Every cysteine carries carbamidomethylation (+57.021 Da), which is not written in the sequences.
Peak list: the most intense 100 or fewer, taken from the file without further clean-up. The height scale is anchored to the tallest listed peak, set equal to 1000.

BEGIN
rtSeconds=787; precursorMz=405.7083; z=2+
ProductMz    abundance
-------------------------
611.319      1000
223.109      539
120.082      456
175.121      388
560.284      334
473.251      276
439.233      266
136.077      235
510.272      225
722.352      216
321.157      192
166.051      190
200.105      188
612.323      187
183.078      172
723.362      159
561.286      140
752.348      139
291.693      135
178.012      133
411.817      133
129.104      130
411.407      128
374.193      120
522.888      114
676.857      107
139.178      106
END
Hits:
#1 AQTATYR	98%
Monoisotopic mass: 809.4032 Da
Error: -1.4 ppm
Share of listed intensity explained: 50%
From protein: Dynein heavy chain, cytoplasmic (LOC113503403, A0A7E5WLB6)
Protein positions: 1007-1013
Organism: Trichoplusia ni
Residues the ladder does not order: A1-Q2, T5-Y6
Annotated peaks:
175.121 y1
439.233 y3
510.272 y4
611.319 y5
200.105 b2
321.157 y2-17
722.352 y6-17
183.078 b2-17
136.077 Y immonium
612.323 y5 iso1
723.362 y6-17 iso1

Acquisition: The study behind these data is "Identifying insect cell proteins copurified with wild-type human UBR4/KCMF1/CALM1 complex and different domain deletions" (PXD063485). Derived from Trichoplusia ni. Conditions of this sample: strain: High Five cells; material: purified recombinant human UBR4/KCMF1/CALM1 complex with copurified insect proteins; extract: HisTrap affinity and size-exclusion purification. The digestion used trypsin. Precursors were fragmented using HCD; instrument: Orbitrap Exploris 480.